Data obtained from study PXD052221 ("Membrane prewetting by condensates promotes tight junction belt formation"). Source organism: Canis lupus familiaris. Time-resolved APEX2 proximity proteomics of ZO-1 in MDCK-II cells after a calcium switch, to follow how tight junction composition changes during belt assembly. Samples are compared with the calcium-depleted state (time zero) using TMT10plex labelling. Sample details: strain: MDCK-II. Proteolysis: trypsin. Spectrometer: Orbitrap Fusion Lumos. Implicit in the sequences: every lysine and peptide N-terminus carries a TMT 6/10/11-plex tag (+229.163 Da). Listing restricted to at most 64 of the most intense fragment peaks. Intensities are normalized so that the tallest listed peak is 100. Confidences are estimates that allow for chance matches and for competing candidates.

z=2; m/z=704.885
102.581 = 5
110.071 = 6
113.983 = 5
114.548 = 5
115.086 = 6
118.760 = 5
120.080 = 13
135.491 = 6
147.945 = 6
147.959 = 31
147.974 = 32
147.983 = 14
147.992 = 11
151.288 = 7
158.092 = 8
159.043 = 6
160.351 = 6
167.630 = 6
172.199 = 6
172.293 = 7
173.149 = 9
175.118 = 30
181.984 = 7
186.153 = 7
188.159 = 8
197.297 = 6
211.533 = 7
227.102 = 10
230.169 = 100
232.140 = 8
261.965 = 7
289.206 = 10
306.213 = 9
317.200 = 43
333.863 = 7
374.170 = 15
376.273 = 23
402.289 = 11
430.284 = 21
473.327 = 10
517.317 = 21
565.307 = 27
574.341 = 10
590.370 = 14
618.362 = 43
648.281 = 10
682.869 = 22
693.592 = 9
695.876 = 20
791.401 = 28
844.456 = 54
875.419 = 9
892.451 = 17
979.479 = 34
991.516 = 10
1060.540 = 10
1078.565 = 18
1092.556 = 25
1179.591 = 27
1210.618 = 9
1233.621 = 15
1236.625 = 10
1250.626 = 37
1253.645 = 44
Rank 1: SISTPEFSVGR [99%]
Molecular formula: C59[13C]4H102N15[15N]O20
Identified fragments:
* 230.169 = cleaved tag
* 844.456 = b6
* 618.362 = b4
* 317.200 = b1
* 979.479 = y9
* 175.118 = y1
* 791.401 = y7
* 565.307 = y5
* 1092.556 = y10
* 517.317 = b3
* 430.284 = b2
* 695.876 = p-18(2+)
* 1078.565 = b8
* 892.451 = y8
* 374.170 = int. PEF
* 590.370 = a4
* 120.080 = imm(F)
* 402.289 = a2
* 227.102 = int. PE
* 991.516 = b7
* 289.206 = a1
* 1060.540 = b8-18
* 875.419 = y8-17
* 232.140 = y2
* 158.092 = y1-17